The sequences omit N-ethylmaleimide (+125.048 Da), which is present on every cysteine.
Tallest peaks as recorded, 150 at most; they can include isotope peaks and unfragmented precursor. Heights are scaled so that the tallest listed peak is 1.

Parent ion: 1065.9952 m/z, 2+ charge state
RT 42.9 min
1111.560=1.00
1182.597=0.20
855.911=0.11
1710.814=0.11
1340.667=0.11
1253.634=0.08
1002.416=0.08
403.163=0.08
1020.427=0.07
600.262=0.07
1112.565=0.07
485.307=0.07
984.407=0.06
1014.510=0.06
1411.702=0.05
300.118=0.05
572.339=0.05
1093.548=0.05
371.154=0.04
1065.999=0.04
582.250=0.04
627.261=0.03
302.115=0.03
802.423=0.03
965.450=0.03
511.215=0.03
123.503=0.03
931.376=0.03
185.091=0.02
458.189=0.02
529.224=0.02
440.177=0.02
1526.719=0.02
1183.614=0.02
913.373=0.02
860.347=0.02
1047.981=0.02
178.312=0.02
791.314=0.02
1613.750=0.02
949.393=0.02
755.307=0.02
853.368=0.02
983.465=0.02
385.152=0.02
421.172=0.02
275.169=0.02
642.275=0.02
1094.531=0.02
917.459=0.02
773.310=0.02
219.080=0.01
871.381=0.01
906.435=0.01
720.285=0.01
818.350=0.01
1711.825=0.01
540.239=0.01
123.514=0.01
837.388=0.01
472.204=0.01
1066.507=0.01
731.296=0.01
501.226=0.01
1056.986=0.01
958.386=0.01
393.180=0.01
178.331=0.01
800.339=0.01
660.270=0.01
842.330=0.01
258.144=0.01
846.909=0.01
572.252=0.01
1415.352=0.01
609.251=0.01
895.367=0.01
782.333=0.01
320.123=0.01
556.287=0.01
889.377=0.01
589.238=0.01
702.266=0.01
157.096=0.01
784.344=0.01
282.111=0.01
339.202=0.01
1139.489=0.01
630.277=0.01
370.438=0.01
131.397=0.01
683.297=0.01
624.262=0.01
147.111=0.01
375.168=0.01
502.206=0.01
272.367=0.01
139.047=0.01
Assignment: MSTTPSDASAAPPDTESPLQK (confidence 99%)
Bond coverage: 17 of 20
Order not fixed by the main ion series: M1-S2, T15-E16, P18-L19
What each peak is: 1111.560 -> y10, 1182.597 -> y11, 855.911 -> y17++, 1710.814 -> y17, 1340.667 -> y13, 1253.634 -> y12, 1002.416 -> b11-H2O, 403.163 -> b4-H2O, 1020.427 -> b11, 1112.565 -> y10 isotope, 485.307 -> y4, 1014.510 -> y9, 1411.702 -> y14, 300.118 -> internal PSD, 572.339 -> y5, 1093.548 -> y10-H2O, 371.154 -> internal PSDA, 1065.999 -> parent++, 627.261 -> internal PPDTES, 302.115 -> b3-H2O, 802.423 -> y7, 931.376 -> b10-H2O, 185.091 -> internal PS, 458.189 -> internal PSDAS, 529.224 -> internal PSDASA, 1526.719 -> y15, 860.347 -> b9-H2O, 791.314 -> b8, 1613.750 -> y16, 949.393 -> b10, 421.172 -> b4, 275.169 -> y2, 1094.531 -> y10-NH3, 917.459 -> y8, 773.310 -> b8-H2O, 219.080 -> b2, 906.435 -> y18++, 720.285 -> b7, 1711.825 -> y17 isotope, 1066.507 -> parent++ isotope, 1056.986 -> parent-H2O++, 393.180 -> a4, 258.144 -> y2-NH3, 846.909 -> y17-H2O++, 320.123 -> b3, 556.287 -> y10++, 157.096 -> internal PS-CO, 339.202 -> internal PLQ, 147.111 -> y1

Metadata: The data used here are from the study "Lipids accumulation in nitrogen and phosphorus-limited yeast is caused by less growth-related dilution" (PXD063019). Species listed for the study: Yarrowia lipolytica and Rhodotorula toruloides. Sample details: strain: IFO0880; material: cells; method: label-free data-dependent acquisition, Orbitrap Fusion Lumos. The digest was prepared with trypsin. Fragmentation = HCD.